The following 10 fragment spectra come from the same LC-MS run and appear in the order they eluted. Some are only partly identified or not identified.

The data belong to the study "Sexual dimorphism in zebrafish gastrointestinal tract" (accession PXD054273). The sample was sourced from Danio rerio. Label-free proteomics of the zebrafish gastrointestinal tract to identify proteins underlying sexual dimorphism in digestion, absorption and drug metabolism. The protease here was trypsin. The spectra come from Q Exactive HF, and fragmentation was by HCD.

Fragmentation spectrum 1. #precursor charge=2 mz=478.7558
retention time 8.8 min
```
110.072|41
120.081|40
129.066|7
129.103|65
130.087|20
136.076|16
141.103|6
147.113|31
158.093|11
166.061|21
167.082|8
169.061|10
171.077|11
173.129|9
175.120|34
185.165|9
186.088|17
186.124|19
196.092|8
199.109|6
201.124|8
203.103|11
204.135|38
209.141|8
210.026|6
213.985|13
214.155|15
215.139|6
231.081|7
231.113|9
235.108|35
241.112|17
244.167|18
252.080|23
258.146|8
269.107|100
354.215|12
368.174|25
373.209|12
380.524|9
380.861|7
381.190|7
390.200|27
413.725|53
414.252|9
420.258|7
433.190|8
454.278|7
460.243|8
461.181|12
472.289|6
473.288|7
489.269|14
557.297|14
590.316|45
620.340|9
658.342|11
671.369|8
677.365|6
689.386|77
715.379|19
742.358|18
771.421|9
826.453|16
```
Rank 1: GQITPSPEK (confidence 0.90)
Annotation:
| m/z | ion |
|---|---|
| 129.103 | y(1)-H2O |
| 130.087 | y(1)-NH3 |
| 147.113 | y(1) |
| 158.093 | a(2) |
| 169.061 | b(2)-NH3 |
| 186.088 | b(2) |
| 258.146 | y(2)-H2O |
| 373.209 | y(3) |
| 460.243 | y(4) |
| 557.297 | y(5) |
| 658.342 | y(6) |
| 771.421 | y(7) |
Probable co-eluting peptide: MHVTVGEGK, 2+, precursor 479.25. Ions: y(2) 204.135, b(2) 269.107, b(3) 368.174, y(4) 390.200, y(5) 489.269, y(6) 590.316, y(7) 689.386

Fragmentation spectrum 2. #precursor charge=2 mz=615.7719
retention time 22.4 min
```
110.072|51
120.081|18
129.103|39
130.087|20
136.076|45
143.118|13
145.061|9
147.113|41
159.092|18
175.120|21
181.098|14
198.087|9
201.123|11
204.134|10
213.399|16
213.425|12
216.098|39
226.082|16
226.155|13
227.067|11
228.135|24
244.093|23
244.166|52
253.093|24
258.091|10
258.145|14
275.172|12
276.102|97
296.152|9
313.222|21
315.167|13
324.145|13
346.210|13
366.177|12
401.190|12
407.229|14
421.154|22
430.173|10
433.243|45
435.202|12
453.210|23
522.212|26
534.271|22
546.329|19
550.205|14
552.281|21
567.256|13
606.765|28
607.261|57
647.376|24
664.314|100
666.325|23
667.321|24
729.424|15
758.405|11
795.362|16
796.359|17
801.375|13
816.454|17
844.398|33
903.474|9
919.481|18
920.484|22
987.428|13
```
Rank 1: QDWHPC(+57.02)YPK (confidence 0.99)
Annotation:
| m/z | ion |
|---|---|
| 110.072 | imm H |
| 129.103 | y(1)-H2O |
| 130.087 | y(1)-NH3 |
| 136.076 | imm Y |
| 147.113 | y(1) |
| 159.092 | imm W |
| 216.098 | a(2) |
| 226.082 | b(2)-H2O |
| 226.155 | y(2)-H2O |
| 227.067 | b(2)-NH3 |
| 244.093 | b(2) |
| 244.166 | y(2) |
| 258.091 | internal-PC(+57.02) |
| 324.145 | y(5)-NH3++ |
| 401.190 | y(6)++ |
| 407.229 | y(3) |
| 421.154 | internal-PC(+57.02)Y |
| 430.173 | b(3) |
| 550.205 | b(4)-NH3 |
| 567.256 | y(4) |
| 606.765 | p-H2O++ |
| 607.261 | p-NH3++ |
| 664.314 | y(5) |
| 801.375 | y(6) |
Probable co-eluting peptide: HDLSVNEEGSQTISAQK, 3+, precursor 614.97. Ions: b(2) 253.093, y(2) 275.172, y(3) 346.210, b(3) 366.177, y(4) 433.243, b(4) 453.210, y(5) 546.329, b(5) 552.281, y(6) 647.376, b(6) 666.325, b(7) 795.362, y(9) 919.481

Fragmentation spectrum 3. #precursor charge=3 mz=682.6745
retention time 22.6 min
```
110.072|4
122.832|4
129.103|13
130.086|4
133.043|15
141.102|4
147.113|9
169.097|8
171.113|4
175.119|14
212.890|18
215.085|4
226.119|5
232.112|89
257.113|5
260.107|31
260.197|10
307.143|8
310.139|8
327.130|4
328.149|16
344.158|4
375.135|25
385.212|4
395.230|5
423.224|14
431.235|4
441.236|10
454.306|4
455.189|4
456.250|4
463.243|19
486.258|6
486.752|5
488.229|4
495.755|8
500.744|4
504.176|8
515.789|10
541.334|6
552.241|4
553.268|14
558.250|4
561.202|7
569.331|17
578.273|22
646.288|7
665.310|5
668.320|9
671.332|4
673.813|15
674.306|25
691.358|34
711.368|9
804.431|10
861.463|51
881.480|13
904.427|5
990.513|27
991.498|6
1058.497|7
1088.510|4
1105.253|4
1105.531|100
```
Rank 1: KEDLPQPNDQPIINHC(+57.02)K (confidence 0.90)
Annotation:
| m/z | ion |
|---|---|
| 110.072 | imm H |
| 129.103 | y(1)-H2O |
| 130.086 | y(1)-NH3 |
| 133.043 | imm C(cam) |
| 147.113 | y(1) |
| 307.143 | y(2) |
| 441.236 | y(7)++ |
| 486.258 | b(4) |
| 558.250 | y(4) |
| 668.320 | y(11)++ |
| 671.332 | y(5) |
| 711.368 | b(6) |
| 881.480 | y(7) |

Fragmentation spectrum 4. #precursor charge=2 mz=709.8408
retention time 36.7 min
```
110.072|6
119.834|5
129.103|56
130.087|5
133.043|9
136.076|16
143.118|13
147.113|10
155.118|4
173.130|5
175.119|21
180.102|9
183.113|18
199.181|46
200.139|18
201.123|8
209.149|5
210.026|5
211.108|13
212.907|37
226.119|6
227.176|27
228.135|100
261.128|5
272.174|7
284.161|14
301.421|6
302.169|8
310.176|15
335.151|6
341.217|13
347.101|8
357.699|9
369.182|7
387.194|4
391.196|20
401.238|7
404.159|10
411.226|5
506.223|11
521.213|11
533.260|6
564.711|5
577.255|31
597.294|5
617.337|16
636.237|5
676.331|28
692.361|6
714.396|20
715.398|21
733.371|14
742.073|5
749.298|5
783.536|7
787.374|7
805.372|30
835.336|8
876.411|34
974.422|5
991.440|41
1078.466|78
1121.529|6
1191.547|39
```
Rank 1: LNLSDAEVADSER (confidence 0.99)
Annotation:
| m/z | ion |
|---|---|
| 173.130 | internal-LS-CO |
| 175.119 | y(1) |
| 183.113 | internal-LS-H2O |
| 200.139 | a(2) |
| 201.123 | internal-LS |
| 211.108 | b(2)-NH3 |
| 228.135 | b(2) |
| 341.217 | b(3) |
| 391.196 | y(3) |
| 411.226 | b(4)-NH3 |
| 506.223 | y(4) |
| 577.255 | y(5) |
| 597.294 | b(6)-NH3 |
| 676.331 | y(6) |
| 805.372 | y(7) |
| 876.411 | y(8) |
| 974.422 | y(9)-NH3 |
| 991.440 | y(9) |
| 1078.466 | y(10) |
| 1191.547 | y(11) |

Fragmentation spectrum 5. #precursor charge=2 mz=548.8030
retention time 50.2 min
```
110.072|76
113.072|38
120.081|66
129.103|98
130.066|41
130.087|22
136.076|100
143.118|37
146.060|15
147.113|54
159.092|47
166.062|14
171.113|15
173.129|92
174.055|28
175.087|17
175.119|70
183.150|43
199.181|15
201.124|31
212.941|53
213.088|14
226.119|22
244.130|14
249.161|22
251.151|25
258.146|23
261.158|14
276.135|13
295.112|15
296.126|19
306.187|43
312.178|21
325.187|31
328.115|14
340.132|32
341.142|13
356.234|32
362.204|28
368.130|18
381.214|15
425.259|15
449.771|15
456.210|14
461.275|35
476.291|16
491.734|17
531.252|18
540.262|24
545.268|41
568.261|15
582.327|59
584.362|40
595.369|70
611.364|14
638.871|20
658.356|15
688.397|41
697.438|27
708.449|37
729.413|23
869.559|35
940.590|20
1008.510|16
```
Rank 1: (-17.03)-QSPINIVTNK (confidence 0.90)
Annotation:
| m/z | ion |
|---|---|
| 129.103 | y(1)-H2O |
| 130.087 | y(1)-NH3 |
| 147.113 | y(1) |
| 244.130 | y(2)-NH3 |
| 261.158 | y(2) |
| 296.126 | b(3) |
| 362.204 | y(3) |
| 449.771 | y(8)++ |
| 461.275 | y(4) |
| 688.397 | y(6) |

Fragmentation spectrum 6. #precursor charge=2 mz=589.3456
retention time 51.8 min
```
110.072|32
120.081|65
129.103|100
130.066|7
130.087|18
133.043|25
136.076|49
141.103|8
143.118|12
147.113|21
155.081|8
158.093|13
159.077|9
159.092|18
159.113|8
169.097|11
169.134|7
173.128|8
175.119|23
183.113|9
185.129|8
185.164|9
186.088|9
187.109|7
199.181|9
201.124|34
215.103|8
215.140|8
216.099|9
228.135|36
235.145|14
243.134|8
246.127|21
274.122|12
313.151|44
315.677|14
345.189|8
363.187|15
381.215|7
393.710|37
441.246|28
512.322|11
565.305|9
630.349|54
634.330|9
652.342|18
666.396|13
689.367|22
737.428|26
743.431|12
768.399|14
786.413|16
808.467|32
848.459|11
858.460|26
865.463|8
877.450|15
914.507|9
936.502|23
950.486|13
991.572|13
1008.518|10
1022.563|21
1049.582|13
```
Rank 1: KLALELEFSK (confidence 0.90)
Annotation:
| m/z | ion |
|---|---|
| 120.081 | imm F |
| 129.103 | y(1)-H2O |
| 130.087 | y(1)-NH3 |
| 147.113 | y(1) |
| 381.215 | y(3) |
| 865.463 | y(7) |
| 936.502 | y(8) |
| 1049.582 | y(9) |
Probable co-eluting peptide: KGVNLPGAAVDLPAVSEK, 3+, precursor 589.00. Ions: y(3) 363.187, b(5) 512.322, y(6) 630.349, b(7) 666.396, b(8) 737.428, y(7) 743.431, b(9) 808.467, y(8) 858.460, b(11) 1022.563

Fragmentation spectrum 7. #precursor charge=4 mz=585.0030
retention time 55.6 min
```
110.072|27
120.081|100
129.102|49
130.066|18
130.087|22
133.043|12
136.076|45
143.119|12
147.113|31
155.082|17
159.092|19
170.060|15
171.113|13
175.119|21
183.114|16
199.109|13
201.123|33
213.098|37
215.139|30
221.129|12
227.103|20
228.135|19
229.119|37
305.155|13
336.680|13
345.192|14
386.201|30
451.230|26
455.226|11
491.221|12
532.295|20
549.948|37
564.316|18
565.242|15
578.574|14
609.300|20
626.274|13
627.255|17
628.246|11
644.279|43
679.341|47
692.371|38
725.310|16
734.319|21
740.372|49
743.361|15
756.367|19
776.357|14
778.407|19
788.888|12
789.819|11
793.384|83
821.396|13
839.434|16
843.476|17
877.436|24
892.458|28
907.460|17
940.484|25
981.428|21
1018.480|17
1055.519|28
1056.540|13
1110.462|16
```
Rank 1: QHTYNPEEDLEC(+57.02)YSHTWK (confidence 0.90)
Annotation:
| m/z | ion |
|---|---|
| 110.072 | imm H |
| 129.102 | y(1)-H2O |
| 130.087 | y(1)-NH3 |
| 133.043 | imm C(cam) |
| 136.076 | imm Y |
| 147.113 | y(1) |
| 159.092 | imm W |
| 491.221 | y(7)++ |
| 565.242 | y(13)+++ |
| 626.274 | b(5)-H2O |
| 627.255 | b(5)-NH3 |
| 644.279 | b(5) |
| 725.310 | y(11)-H2O++ |
| 734.319 | y(11)++ |
| 789.819 | y(12)-H2O++ |
| 821.396 | y(6) |
| 981.428 | y(7) |
| 1110.462 | y(8) |

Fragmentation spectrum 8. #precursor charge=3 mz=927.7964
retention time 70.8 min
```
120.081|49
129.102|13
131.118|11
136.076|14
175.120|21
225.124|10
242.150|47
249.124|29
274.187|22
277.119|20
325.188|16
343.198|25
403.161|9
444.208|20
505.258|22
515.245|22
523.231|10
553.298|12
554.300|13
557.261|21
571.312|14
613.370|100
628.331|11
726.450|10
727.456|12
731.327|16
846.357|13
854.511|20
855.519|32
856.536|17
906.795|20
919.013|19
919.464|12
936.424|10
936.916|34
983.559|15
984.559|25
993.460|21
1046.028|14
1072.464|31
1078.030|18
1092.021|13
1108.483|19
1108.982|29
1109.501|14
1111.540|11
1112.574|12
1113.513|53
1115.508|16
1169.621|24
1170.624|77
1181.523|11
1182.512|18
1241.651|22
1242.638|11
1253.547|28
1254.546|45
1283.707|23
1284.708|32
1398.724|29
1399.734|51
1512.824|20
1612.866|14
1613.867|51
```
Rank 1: LSTGGALPDRLQQALM(+15.99)PAVDHATC(+57.02)SR (confidence 0.60)
Annotation:
| m/z | ion |
|---|---|
| 175.120 | y(1) |
| 523.231 | y(4) |
| 557.261 | y(10)++ |
| 731.327 | y(6) |
| 846.357 | y(7) |
| 1113.513 | y(10) |

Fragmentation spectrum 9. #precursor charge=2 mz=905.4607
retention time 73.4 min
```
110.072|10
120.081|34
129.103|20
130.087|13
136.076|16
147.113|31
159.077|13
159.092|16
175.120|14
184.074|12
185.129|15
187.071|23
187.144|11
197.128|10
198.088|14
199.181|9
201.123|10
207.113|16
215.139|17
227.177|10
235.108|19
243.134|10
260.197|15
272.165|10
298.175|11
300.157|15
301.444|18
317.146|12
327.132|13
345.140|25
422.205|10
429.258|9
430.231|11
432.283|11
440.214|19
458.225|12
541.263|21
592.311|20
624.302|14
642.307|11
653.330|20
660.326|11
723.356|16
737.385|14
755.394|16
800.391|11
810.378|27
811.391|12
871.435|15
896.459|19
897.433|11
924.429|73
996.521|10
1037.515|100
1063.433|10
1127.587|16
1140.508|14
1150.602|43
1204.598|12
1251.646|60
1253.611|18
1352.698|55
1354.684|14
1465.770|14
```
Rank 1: GTGELTTLLNSMC(+57.02)TAIK (confidence 0.99)
Annotation:
| m/z | ion |
|---|---|
| 129.103 | y(1)-H2O |
| 130.087 | y(1)-NH3 |
| 147.113 | y(1) |
| 159.077 | b(2) |
| 185.129 | internal-AI |
| 187.071 | internal-GE |
| 187.144 | internal-LT-CO |
| 197.128 | internal-LT-H2O |
| 198.088 | b(3)-H2O |
| 199.181 | internal-LL-CO |
| 215.139 | internal-LT |
| 227.177 | internal-LL |
| 243.134 | internal-EL |
| 260.197 | y(2) |
| 300.157 | internal-GEL |
| 317.146 | a(4) |
| 327.132 | b(4)-H2O |
| 345.140 | b(4) |
| 430.231 | a(5) |
| 432.283 | y(4) |
| 440.214 | b(5)-H2O |
| 458.225 | b(5) |
| 541.263 | b(6)-H2O |
| 592.311 | y(5) |
| 642.307 | b(7)-H2O |
| 660.326 | b(7) |
| 723.356 | y(6) |
| 755.394 | b(8)-H2O |
| 810.378 | y(7) |
| 896.459 | p-H2O++ |
| 924.429 | y(8) |
| 1037.515 | y(9) |
| 1150.602 | y(10) |
| 1251.646 | y(11) |
| 1352.698 | y(12) |
| 1465.770 | y(13) |

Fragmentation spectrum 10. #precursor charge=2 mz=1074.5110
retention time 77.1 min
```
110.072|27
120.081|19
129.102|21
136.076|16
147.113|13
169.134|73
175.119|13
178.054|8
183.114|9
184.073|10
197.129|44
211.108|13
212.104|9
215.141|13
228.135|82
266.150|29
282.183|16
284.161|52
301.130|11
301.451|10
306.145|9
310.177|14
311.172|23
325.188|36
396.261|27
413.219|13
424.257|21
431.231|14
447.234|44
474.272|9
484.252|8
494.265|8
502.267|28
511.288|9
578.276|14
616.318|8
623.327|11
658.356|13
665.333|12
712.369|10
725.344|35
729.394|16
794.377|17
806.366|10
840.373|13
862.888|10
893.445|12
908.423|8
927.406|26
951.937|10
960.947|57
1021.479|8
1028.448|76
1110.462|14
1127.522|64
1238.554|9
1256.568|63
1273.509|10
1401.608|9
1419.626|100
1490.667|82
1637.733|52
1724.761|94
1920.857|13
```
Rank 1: LNPVSFAYEVTSDFMHYK (confidence 0.99)
Annotation:
| m/z | ion |
|---|---|
| 110.072 | imm H |
| 120.081 | imm F |
| 129.102 | y(1)-H2O |
| 136.076 | imm Y |
| 147.113 | y(1) |
| 169.134 | internal-PV-CO |
| 197.129 | internal-PV |
| 211.108 | b(2)-NH3 |
| 212.104 | internal-NP |
| 228.135 | b(2) |
| 266.150 | internal-PVS-H2O |
| 284.161 | internal-PVS |
| 301.130 | internal-HY |
| 306.145 | internal-SFA |
| 310.177 | y(2) |
| 311.172 | internal-NPV |
| 325.188 | b(3) |
| 396.261 | a(4) |
| 424.257 | b(4) |
| 431.231 | internal-PVSF |
| 447.234 | y(3) |
| 494.265 | b(5)-NH3 |
| 502.267 | internal-PVSFA |
| 511.288 | b(5) |
| 578.276 | y(4) |
| 658.356 | b(6) |
| 665.333 | internal-PVSFAY |
| 712.369 | b(7)-NH3 |
| 725.344 | y(5) |
| 729.394 | b(7) |
| 840.373 | y(6) |
| 862.888 | y(14)++ |
| 927.406 | y(7) |
| 951.937 | y(16)-H2O++ |
| 960.947 | y(16)++ |
| 1028.448 | y(8) |
| 1127.522 | y(9) |
| 1238.554 | y(10)-H2O |
| 1256.568 | y(10) |
| 1401.608 | y(11)-H2O |
| 1419.626 | y(11) |
| 1490.667 | y(12) |
| 1637.733 | y(13) |
| 1724.761 | y(14) |